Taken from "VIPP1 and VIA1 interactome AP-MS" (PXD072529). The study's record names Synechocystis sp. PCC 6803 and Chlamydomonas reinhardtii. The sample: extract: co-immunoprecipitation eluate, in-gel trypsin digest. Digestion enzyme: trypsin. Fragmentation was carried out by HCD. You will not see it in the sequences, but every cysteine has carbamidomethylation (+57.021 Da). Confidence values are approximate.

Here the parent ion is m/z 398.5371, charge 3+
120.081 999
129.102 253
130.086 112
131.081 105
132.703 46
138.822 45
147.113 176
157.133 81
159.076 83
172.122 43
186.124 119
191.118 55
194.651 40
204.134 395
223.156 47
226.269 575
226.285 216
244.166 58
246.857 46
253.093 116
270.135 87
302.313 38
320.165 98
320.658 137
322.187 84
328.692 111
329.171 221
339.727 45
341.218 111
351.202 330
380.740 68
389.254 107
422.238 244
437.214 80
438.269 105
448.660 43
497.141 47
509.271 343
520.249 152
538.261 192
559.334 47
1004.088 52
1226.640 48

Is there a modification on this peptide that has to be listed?
No, none.

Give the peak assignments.
y1+	147.11
y2+	204.13
y3+	351.20
y4+	422.24
y5+	509.27
b3+	322.19
b4+	437.21
b5+	538.26
y1-H2O+	129.10
y1-NH3+	130.09
y2-H2O+	186.12
b5-H2O+	520.25
a2+	157.13
internal SA-CO	131.08
internal SA	159.08
internal HD	253.09
F immonium	120.08

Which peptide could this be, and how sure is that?
#1 ALHDTFSAFGK	0.99

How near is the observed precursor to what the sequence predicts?
The calculated m/z is 398.5365, so the error is +1.5 ppm.

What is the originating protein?
Polyadenylate-binding protein (CHLRE_01g039300v5, A0A2K3E7A5, Chlamydomonas reinhardtii), residues 129 to 139 (not unique: other genes encoding it, 1).